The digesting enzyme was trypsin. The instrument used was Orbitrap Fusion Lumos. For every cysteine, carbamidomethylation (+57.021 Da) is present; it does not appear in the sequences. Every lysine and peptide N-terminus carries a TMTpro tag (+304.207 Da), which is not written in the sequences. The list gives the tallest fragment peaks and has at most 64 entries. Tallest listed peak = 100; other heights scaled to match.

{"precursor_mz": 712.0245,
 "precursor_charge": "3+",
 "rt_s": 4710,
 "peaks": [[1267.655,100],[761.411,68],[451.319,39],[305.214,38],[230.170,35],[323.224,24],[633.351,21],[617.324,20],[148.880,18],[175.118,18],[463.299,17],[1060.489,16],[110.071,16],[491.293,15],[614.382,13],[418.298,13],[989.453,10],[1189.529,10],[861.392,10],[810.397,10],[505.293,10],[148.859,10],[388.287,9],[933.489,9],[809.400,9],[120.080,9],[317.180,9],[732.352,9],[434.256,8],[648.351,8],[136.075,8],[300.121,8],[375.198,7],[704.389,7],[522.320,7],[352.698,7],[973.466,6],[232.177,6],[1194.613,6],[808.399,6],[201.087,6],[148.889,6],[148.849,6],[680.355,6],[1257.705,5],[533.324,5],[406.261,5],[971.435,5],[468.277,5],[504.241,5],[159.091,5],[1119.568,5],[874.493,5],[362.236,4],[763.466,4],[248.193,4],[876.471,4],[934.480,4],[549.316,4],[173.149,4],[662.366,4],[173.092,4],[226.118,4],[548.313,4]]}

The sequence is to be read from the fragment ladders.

Charge 3+ and m/z 712.0245 put the neutral mass of the precursor at 2133.052 Da.

y ions, from the C-terminus, starting at water plus a proton (19.018):
y1 175.118: +156.100 = R
y3 375.198: +200.080 = a gap, perhaps A + E
y4 504.241: +129.043 = E
y5 617.324: +113.083 = L/I
y6 732.352: +115.028 = D
y7 861.392: +129.040 = E
y8 989.453: +128.061 = Q
y9 1060.489: +71.036 = A
y10 1189.529: +129.040 = E
What remains between the final y ion and the whole peptide (MH+)? 944.53 = a stretch that the mass alone does not identify

b ions read from the N-terminal end; the starting point is a proton (1.007):
b1 434.256: +433.249 = E with the terminal +304.21
b2 505.293: +71.037 = A
b3 633.351: +128.058 = Q
b4 704.389: +71.038 = A
b5 761.411: +57.022 = G
b6 874.493: +113.082 = L/I

The complement of y 1189.529 lies 71.04 from b 874.493: A

Sequence with mass gaps: EAQAGLAEAQEDLE{200.080}R. L is written for L/I.

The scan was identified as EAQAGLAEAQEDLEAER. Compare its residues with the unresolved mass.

200.080 Da is AE, whose residues add up to 200.080.
Its calculated mass is 2133.051 Da, and the precursor gives 2133.052.

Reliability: 99%
Interpreted peaks: 175.118 = y_1, 375.198 = y_3, 504.241 = y_4, 617.324 = y_5, 732.352 = y_6, 861.392 = y_7, 989.453 = y_8, 1060.489 = y_9, 1189.529 = y_10, 434.256 = b_1, 505.293 = b_2, 633.351 = b_3, 704.389 = b_4, 761.411 = b_5, 874.493 = b_6, 971.435 = y_8-H2O, 406.261 = a_1, 305.214 = tag ion